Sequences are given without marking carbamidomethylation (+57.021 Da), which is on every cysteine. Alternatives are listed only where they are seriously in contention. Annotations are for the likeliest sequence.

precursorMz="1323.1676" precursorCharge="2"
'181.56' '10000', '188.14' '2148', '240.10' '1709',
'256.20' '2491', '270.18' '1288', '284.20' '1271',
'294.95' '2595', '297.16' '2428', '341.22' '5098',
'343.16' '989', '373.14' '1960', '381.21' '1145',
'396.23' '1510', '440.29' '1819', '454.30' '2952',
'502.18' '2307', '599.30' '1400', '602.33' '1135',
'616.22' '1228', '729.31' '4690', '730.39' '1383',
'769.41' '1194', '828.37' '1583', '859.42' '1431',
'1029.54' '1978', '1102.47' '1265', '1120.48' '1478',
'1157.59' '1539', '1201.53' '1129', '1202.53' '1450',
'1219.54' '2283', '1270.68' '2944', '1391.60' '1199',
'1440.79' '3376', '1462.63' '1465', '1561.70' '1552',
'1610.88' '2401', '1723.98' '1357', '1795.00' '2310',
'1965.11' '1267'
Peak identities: b_13 = 1219.54, y_19++ = 1029.54, b_17 = 1561.70, b_12 = 1120.48, b_16 = 1462.63, b_13-NH3 = 1202.53, b_12-H2O = 1102.47, b_15 = 1391.60, b_13-H2O = 1201.53
Ranked matches:
1) TGDLGGSNSTTEVGDAVAEEVK[+42.0106]K[+42.0106]ILA, probability 40%

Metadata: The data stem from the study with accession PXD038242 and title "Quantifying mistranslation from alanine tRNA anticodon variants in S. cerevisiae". The sample derives from Saccharomyces cerevisiae. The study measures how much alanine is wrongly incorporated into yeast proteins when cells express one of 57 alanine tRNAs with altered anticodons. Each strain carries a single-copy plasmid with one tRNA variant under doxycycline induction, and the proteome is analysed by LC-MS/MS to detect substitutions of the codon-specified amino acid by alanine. Experimental condition: material: cells; medium: medium lacking leucine and uracil. The peptides come from proteins digested with trypsin. The fragmentation method was HCD, and the measurements were made on Orbitrap Eclipse.